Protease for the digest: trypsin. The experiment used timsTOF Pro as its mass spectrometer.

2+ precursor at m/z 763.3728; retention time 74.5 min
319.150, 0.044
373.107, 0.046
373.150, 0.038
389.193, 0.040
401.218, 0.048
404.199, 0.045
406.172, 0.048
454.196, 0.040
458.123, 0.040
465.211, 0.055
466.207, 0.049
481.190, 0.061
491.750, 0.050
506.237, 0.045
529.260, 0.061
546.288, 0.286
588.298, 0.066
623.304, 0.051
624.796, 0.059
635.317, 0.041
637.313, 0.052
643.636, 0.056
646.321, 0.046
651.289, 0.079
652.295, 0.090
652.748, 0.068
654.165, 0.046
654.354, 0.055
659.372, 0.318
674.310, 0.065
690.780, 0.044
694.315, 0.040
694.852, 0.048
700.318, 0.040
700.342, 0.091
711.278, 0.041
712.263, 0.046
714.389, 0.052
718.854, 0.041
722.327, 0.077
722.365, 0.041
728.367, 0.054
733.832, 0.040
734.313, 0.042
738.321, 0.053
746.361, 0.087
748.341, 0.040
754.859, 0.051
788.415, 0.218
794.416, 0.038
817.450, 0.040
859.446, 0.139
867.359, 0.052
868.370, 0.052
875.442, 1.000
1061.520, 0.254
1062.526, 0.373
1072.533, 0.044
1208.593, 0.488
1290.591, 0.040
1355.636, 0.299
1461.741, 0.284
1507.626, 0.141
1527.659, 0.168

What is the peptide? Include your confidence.
* GIM(+15.99)FWSEIGNEVK, confident

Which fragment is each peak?
875.44 y8, 1208.59 y10, 659.37 y6, 1355.64 y11, 546.29 y5, 1061.52 y9, 788.42 y7, 651.29 b5, 481.19 int. M(+15.99)FW, 529.26 y5-17, 465.21 b4, 738.32 b6, 867.36 b7, 754.86 precursor-17^2+, 401.22 b4-64

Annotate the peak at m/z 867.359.
m/z 867.359, ion b7, the first 7 residues (GIMFWSE), charge 1+.

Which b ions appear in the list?
b4, b5, b6 and b7.